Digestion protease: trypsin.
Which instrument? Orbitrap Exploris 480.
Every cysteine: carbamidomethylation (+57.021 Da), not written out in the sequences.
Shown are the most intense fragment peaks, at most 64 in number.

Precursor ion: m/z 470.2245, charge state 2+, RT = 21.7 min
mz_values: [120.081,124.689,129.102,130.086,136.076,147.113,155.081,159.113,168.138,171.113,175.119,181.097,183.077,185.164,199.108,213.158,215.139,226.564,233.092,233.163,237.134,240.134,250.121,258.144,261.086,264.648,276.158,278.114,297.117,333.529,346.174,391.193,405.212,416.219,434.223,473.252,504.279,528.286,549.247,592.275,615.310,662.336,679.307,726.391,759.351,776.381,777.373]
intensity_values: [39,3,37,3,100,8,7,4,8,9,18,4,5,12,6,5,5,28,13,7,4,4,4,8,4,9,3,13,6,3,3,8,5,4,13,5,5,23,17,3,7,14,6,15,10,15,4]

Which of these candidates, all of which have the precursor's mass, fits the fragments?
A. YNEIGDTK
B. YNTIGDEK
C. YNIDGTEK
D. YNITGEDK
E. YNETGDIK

Option: C; peptide: YNIDGTEK.

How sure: 99%
Annotated peaks:
129.102,y1-H2O
130.086,y1-NH3
136.076,Y immonium
147.113,y1
250.121,a2
258.144,y2-H2O
261.086,b2-NH3
276.158,y2
278.114,b2
391.193,b3
416.219,y4-H2O
434.223,y4
549.247,y5
662.336,y6
759.351,y7-NH3
776.381,y7